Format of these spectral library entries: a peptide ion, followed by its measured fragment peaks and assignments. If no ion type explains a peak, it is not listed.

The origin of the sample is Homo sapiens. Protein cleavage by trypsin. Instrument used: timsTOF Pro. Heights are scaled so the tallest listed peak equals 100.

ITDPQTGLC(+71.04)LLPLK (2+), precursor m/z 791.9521
312.16 8 b3-H2O
357.25 53 y3
401.23 5 internal-LC(+71.04)L
442.20 18 internal-TDPQ
470.34 15 y4
497.27 7 internal-PQTGL
555.28 13 b5
583.42 7 y5
618.36 10 y11-H2O^2
627.37 100 y11^2
656.32 17 b6
676.36 6 y12-NH3^2
684.88 22 y12^2
713.34 6 b7
757.47 11 y6
782.94 5 p-H2O^2
927.57 31 y8
1028.61 28 y9
1095.56 9 b10-H2O
1113.56 5 b10
1156.68 10 y10
1226.65 5 b11
1253.72 26 y11
Reliability: 99%

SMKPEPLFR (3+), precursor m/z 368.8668
305.16 17 y2-NH3
322.19 27 y2
347.18 3 b3
418.25 14 y3-NH3
435.27 45 y3
437.24 6 internal-PEPL
444.23 10 b4
515.30 21 y4-NH3
532.32 100 y4
555.26 6 b5-H2O
573.27 22 b5
643.36 38 y5-H2O
661.36 8 y5
758.42 54 y6
Reliability: 99%

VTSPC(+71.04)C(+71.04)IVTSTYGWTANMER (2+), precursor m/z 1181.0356
559.24 13 internal-PC(+71.04)C(+71.04)I
559.25 29 b5
620.29 38 y5
658.29 24 y11^2
658.31 15 internal-PC(+71.04)C(+71.04)IV
721.33 89 y6
733.29 13 b6
828.37 13 b7-H2O
846.38 79 b7
945.45 80 b8
964.43 100 y8
1028.48 36 b9-H2O
1037.46 97 y17^2
1046.50 14 b9
1080.98 85 y18^2
1127.50 44 y9
1172.52 72 p-NH3^2
1216.58 21 b11-H2O
1228.54 48 y10
1315.58 28 y11
1316.57 40 y11 iso1
1416.64 26 y12
1515.68 26 y13
1516.69 46 y13 iso1
Reliability: 99%